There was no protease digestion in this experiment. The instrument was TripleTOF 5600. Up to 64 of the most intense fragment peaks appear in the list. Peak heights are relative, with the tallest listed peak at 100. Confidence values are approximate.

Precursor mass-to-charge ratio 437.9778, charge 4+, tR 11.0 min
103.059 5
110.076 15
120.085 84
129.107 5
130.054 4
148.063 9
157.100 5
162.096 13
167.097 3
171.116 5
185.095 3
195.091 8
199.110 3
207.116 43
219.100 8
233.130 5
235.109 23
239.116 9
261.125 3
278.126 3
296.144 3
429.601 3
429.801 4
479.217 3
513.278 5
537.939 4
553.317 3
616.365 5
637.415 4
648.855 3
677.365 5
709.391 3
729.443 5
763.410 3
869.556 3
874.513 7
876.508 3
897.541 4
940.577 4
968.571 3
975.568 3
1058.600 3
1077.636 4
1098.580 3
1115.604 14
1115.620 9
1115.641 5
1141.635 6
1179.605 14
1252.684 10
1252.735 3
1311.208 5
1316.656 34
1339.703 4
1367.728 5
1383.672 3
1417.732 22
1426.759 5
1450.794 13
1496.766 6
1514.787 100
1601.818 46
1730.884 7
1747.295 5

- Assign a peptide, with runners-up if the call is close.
  FSPTHGM(+15.99)VIRKPYAE, probability 98%

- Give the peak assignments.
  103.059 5 n/a
110.076 15 n/a
120.085 84 a1
129.107 5 n/a
130.054 4 y1-H2O
148.063 9 y1
157.100 5 int SP-CO
162.096 13 n/a
167.097 3 int HG-CO
171.116 5 int PT-CO
185.095 3 int SP
195.091 8 int HG
199.110 3 int PT
207.116 43 a2
219.100 8 y2
233.130 5 int PY-CO
235.109 23 b2
239.116 9 int TH
261.125 3 int PY
278.126 3 n/a
296.144 3 n/a
429.601 3 n/a
429.801 4 n/a
479.217 3 y4
513.278 5 n/a
537.939 4 n/a
553.317 3 n/a
616.365 5 n/a
637.415 4 n/a
648.855 3 n/a
677.365 5 y12-CH4SO++
709.391 3 y12++
729.443 5 n/a
763.410 3 y6
869.556 3 n/a
874.513 7 n/a
876.508 3 y7
897.541 4 n/a
940.577 4 n/a
968.571 3 n/a
975.568 3 y8
1058.600 3 y9-CH4SO
1077.636 4 n/a
1098.580 3 n/a
1115.604 14 n/a
1115.620 9 y10-CH4SO
1115.641 5 n/a
1141.635 6 n/a
1179.605 14 y10
1252.684 10 b11-H2O
1252.735 3 n/a
1311.208 5 n/a
1316.656 34 y11
1339.703 4 n/a
1367.728 5 b12
1383.672 3 n/a
1417.732 22 y12
1426.759 5 n/a
1450.794 13 y13-CH4SO
1496.766 6 y13-H2O
1514.787 100 y13
1601.818 46 b14
1730.884 7 n/a
1747.295 5 n/a

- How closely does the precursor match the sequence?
  That is an error of +6.0 ppm, since the calculated m/z is 437.9752.